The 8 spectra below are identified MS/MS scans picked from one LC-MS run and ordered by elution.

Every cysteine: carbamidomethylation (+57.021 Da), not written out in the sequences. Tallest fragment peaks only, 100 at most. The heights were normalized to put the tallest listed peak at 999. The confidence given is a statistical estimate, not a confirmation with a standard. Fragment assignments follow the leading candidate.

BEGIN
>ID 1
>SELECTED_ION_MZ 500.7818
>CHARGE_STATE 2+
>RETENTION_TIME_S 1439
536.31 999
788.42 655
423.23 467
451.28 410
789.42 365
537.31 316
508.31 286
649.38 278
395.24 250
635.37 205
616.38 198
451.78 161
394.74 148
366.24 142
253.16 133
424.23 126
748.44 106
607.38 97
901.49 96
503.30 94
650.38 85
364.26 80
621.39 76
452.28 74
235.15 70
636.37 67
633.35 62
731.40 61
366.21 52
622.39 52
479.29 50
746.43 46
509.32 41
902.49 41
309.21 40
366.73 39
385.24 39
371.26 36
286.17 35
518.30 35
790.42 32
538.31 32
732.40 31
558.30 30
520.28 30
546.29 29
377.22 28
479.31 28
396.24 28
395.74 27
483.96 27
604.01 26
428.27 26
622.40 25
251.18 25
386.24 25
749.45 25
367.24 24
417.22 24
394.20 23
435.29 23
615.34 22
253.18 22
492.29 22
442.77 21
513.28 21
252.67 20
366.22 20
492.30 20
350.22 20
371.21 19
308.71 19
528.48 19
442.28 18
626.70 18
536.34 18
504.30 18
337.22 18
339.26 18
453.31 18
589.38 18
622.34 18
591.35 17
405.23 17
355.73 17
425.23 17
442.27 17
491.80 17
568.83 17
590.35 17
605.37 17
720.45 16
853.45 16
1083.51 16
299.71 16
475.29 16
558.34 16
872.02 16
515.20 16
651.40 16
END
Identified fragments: y2+ +PH = 253.16; y3+ +I = 366.24; y4+ +H = 503.30; y5+ +L = 616.38; y6+ +D = 731.40; y7+ +G = 788.42; y7++ = 394.74; y8+ +L = 901.49; y8++ = 451.28; b4+ = 385.24; b6+ +LH = 635.37; b7+ +I = 748.44; b8++ +P = 423.23; y2-H2O+ = 235.15; a6+ = 607.38; y4+ isotope = 504.30; b6+ isotope = 636.37; y6+ isotope = 732.40; b7+ isotope = 749.45; y7+ isotope = 789.42; y8+ isotope = 902.49
Proposed sequence: VLGDLHIPH
Confidence: 99%
Not ruled out: none found
Mods: none
Formula: C46H73N13O12
Peptide ends: one end was not made by the enzyme

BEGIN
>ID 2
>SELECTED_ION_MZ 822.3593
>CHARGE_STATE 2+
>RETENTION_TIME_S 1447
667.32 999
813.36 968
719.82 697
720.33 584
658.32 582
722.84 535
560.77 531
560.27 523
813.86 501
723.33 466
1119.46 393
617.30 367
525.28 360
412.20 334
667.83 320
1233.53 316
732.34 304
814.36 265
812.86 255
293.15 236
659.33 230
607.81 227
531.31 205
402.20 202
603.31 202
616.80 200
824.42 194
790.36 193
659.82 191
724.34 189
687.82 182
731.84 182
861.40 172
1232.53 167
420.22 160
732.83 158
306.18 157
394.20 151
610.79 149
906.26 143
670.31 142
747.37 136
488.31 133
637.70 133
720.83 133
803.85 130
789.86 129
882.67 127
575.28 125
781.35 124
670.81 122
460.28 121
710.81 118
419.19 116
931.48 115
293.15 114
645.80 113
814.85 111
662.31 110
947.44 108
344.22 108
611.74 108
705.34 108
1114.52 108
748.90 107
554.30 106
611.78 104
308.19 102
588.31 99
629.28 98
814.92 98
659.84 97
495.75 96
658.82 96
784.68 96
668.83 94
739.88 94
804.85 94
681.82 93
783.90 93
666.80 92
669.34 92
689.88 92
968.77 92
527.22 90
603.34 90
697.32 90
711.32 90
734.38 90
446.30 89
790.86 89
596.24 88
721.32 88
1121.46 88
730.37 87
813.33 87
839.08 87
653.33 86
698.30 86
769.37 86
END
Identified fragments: y3+ +TEY = 412.20; y4+ +I = 525.28; b4+ = 419.19; b5+ +R = 575.28; b6+ +S = 662.31; b8+ +AQ = 861.40; b10+ +EE = 1119.46; b10++ = 560.27; b11+ +I = 1232.53; b12++ +T = 667.32; y2-H2O+ = 293.15; y3-H2O+ = 394.20; prec-H2O++ = 813.36
Proposed sequence: TDAMRSAQEEITEY
Confidence: 99%
Not ruled out: none found
Mods: none
Formula: C67H106N18O28S
Peptide ends: one end was not made by the enzyme

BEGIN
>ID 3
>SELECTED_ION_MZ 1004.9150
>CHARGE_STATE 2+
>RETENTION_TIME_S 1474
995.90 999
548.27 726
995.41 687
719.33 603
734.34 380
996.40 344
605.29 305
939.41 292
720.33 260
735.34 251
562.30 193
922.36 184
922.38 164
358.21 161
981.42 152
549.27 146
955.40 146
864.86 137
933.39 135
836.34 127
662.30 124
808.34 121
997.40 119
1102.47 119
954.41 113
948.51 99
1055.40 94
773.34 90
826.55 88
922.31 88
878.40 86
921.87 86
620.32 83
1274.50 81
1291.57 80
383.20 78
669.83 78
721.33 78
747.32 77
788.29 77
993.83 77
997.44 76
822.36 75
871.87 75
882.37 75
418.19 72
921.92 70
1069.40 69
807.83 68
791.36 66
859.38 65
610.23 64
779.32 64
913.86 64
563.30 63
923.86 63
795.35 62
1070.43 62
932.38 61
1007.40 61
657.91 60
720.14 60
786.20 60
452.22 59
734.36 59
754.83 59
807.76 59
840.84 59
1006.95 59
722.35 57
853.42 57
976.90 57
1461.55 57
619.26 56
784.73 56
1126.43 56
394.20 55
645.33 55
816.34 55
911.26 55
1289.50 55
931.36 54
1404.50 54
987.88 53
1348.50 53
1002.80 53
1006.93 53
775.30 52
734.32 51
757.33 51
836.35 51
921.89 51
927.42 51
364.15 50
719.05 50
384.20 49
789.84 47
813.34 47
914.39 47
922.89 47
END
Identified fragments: y4+ = 394.20; y6+ +PG = 548.27; y7+ +G = 605.29; y8+ +G = 662.30; y9+ +G = 719.33; y10+ +Y = 882.37; y11+ +G = 939.41; y14+ +GYN[Deamidated] = 1274.50; y20++ = 932.38; b4+ = 358.21; b6+ +GF = 562.30; b7+ +G = 619.26; b8+ +D = 734.34; b9+ +G = 791.36; b10+ +Y = 954.41; b11+ +N[Deamidated] = 1069.40; b12+ +G = 1126.43; b13+ +Y = 1289.50; b19++ = 836.34; b20++ +G = 864.86; b21++ +N = 921.87; y11-NH3+ = 922.36; b9-H2O+ = 773.34; prec-H2O++ = 995.90; y6+ isotope = 549.27; b6+ isotope = 563.30; y9+ isotope = 720.14
Proposed sequence: GSGRGFGDGYN[Deamidated]GYGGGPGGGNF selected as M+1
Confidence: 90%
Not ruled out: none found
Mods: deamidation on N11
Formula: C86H114N26O31

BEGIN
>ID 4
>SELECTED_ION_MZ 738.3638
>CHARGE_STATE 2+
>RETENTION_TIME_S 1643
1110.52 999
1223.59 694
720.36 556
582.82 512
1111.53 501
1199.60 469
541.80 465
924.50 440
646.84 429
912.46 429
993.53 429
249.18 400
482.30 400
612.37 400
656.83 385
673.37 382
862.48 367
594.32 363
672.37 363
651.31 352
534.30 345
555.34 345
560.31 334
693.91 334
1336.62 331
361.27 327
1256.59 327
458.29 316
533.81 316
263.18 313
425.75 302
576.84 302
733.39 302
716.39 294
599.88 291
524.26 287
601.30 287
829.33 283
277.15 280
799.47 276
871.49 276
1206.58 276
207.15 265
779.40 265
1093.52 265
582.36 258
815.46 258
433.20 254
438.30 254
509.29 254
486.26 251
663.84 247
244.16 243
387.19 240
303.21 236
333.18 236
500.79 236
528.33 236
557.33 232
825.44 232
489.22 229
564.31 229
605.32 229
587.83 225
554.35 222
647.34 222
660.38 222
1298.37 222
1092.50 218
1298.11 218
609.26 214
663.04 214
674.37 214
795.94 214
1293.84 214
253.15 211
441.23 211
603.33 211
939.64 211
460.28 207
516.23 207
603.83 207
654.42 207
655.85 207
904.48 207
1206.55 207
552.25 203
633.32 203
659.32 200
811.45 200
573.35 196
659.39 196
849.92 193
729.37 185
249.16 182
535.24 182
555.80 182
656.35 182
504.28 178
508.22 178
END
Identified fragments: y2+ +SF = 253.15; y7+ = 825.44; y8+ +V = 924.50; y11+ +SST = 1199.60; b2+ +FE = 277.15; b5+ +SST = 552.25; b6+ +V = 651.31; b7+ +K = 779.40; b10+ +TET = 1110.52; b11+ +I = 1223.59; b11++ = 612.37; b4-H2O+ = 433.20; b5-H2O+ = 534.30; b6-H2O+ = 633.32; b10-H2O+ = 1092.50; b10-NH3+ = 1093.52; b11-NH3+ = 1206.58; a2+ = 249.18; a5+ = 524.26; prec-H2O++ = 729.37; b10+ isotope = 1111.53
Proposed sequence: FESSTVKTETISF
Confidence: 99%
Not ruled out: none found
Mods: none
Formula: C66H102N14O24
Peptide ends: one end was not made by the enzyme

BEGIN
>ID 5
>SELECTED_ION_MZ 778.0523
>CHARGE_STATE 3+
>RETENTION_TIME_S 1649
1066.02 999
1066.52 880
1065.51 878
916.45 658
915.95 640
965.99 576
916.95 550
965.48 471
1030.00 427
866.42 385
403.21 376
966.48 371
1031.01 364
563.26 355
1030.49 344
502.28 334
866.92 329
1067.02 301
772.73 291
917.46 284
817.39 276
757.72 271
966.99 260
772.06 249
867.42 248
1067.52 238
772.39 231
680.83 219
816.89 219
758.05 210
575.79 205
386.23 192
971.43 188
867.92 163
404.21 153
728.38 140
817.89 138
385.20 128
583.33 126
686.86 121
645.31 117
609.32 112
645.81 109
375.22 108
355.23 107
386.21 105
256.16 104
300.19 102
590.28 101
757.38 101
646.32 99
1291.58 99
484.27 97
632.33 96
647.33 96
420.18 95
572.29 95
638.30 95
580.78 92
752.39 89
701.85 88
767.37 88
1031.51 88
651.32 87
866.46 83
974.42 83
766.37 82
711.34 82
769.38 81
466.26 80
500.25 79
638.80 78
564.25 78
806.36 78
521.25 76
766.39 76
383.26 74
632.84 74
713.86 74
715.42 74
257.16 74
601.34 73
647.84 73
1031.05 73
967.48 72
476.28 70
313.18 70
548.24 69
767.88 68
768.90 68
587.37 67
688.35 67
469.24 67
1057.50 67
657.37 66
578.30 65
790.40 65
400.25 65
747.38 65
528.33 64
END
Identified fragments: y5+ = 466.26; y6+ +P = 563.26; y8+ +KD = 806.36; y12++ = 645.31; y13++ +I = 701.85; y14++ +E = 766.37; y15++ +T = 816.89; y16++ +V = 866.42; y17++ +V = 916.45; y18++ +V = 965.48; y19++ +E = 1030.00; y20++ +A = 1066.02; b4+ = 403.21; b5+ +V = 502.28; b6+ +V = 601.34; b3-H2O+ = 256.16; b4-H2O+ = 385.20; b5-H2O+ = 484.27; b6-H2O+ = 583.33; prec-H2O+++ = 772.39; y6+ isotope = 564.25
Proposed sequence: TTAEVVVTEIPKEEKDPGMGAM
Confidence: 99%
Not ruled out: none found
Mods: none
Formula: C99H166N24O36S2
Peptide ends: one end was not made by the enzyme

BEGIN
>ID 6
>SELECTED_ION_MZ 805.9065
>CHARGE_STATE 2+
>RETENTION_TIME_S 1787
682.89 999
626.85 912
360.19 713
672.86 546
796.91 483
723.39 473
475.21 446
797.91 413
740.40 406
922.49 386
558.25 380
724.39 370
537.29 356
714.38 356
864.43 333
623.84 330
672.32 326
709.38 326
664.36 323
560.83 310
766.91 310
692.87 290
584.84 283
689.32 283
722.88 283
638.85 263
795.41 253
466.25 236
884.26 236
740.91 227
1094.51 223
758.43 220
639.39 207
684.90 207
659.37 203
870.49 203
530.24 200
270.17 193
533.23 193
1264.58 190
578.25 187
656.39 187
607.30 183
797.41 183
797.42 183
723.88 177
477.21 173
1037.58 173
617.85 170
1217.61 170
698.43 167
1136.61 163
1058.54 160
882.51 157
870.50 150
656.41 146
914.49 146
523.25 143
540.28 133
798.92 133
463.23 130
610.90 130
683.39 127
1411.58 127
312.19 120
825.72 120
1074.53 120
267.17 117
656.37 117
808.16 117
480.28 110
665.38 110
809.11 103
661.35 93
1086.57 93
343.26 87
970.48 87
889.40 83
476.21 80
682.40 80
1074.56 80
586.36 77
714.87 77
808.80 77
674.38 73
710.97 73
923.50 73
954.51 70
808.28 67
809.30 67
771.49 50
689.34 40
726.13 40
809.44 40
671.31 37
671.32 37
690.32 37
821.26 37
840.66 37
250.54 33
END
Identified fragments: y2+ +TF = 267.17; y4+ +QA = 466.25; y5+ +A = 537.29; y6+ +K = 665.38; y8+ +KE = 922.49; y10+ +TI = 1136.61; y12++ +LD = 682.89; y13++ +D = 740.40; b3+ +MDL = 360.19; b4+ +D = 475.21; b6+ +TI = 689.32; b9+ +KEK = 1074.53; b12++ +AQA = 672.86; b13++ +T = 723.39; b5-H2O+ = 558.25; b6-H2O+ = 671.31; a6+ = 661.35; prec-H2O++ = 796.91; b4+ isotope = 476.21; y8+ isotope = 923.50
Proposed sequence: MDLDTIKEKAQATF
Confidence: 99%
Not ruled out: none found
Mods: none
Formula: C70H115N17O24S
Peptide ends: one end was not made by the enzyme

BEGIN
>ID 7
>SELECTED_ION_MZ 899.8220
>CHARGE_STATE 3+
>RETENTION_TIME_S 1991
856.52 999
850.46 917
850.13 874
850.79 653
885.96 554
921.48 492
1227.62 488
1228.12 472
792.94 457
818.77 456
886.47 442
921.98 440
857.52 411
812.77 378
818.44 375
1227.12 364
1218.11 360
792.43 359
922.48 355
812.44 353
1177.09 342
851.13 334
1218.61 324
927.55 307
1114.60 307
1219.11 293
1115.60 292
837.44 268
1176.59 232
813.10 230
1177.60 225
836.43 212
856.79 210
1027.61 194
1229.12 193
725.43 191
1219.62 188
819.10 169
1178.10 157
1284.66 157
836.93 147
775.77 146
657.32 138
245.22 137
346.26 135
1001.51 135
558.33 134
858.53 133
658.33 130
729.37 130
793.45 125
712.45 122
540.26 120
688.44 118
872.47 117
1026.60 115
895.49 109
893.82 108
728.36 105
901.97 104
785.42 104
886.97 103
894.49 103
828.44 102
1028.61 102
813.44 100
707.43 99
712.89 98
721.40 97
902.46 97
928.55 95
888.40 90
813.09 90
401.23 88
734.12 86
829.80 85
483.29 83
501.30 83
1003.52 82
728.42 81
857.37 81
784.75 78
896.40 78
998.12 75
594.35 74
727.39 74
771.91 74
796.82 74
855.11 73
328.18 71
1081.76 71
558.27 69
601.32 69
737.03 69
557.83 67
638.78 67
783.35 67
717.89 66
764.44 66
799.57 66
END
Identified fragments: y2+ +LL = 245.22; y3+ +T = 346.26; y6+ +KDV = 688.44; y8+ +PA = 856.52; y9+ +A = 927.55; y10+ +V = 1026.60; y15++ = 792.43; y21+++ = 737.03; b9+ = 902.46; b10+ +V = 1001.51; b10++ = 501.30; b11+ +L = 1114.60; b11++ = 557.83; b13++ +PT = 657.32; b14++ +E = 721.40; b15++ +T = 771.91; b16++ +E = 836.43; b17++ +V = 885.96; b18++ +A = 921.48; b23++ = 1177.09; b24++ +T = 1227.62; b24+++ = 818.77; y3-H2O+ = 328.18; y15-H2O++ = 783.35; b8-H2O+ = 785.42; prec-H2O+++ = 893.82; y9+ isotope = 928.55
Proposed sequence: TDVSSAKNVVLPTETEVAPAKDVTLL
Confidence: 90%
Not ruled out: none found
Mods: none
Formula: C118H201N29O42
Peptide ends: one end was not made by the enzyme

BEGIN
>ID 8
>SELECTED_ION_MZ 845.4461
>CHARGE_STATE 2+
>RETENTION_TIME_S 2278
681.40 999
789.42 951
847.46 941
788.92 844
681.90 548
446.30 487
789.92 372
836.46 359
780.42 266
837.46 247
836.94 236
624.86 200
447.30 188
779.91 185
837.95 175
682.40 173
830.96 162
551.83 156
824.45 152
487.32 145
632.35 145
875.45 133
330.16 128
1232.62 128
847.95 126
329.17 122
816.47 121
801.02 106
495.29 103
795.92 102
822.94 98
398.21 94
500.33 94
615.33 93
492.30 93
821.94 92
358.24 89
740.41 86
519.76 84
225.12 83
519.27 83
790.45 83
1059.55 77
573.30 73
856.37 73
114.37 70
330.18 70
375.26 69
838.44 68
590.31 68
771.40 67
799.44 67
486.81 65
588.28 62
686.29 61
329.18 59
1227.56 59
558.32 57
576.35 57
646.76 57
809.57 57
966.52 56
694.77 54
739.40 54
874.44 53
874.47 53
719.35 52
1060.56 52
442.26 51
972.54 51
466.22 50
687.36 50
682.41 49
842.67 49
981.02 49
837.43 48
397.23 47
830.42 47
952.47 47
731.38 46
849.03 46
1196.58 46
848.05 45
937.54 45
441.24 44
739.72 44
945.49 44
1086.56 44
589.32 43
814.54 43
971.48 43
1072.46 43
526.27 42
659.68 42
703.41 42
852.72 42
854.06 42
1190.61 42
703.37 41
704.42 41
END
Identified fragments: y3+ +SRL = 375.26; y4+ +A = 446.30; y6+ +GE = 632.35; y7+ +A = 703.41; y8+ +I = 816.47; y9+ +R = 972.54; y11++ +FE = 624.86; y12++ +I = 681.40; y14++ +ND = 795.92; b3+ +VND = 329.17; b4+ +I = 442.26; b7+ +FER = 874.44; b14++ = 779.91; y3-NH3+ = 358.24; y6-NH3+ = 615.33; y7-NH3+ = 686.29; y8-NH3+ = 799.44; b7-H2O+ = 856.37; b11-NH3+ = 1227.56; prec-H2O++ = 836.46; y4+ isotope = 447.30
Proposed sequence: VNDIFERIAGEASRL
Confidence: 99%
Not ruled out: none found
Mods: none
Formula: C73H120N22O24

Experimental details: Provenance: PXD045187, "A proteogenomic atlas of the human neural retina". Sample organism: Homo sapiens. Sample conditions: material: neural retina; clinical group: healthy (no visual impairment). Digestion protease: chymotrypsin. Measured on timsTOF Pro 2. Fragment tolerance: 0.5 m/z.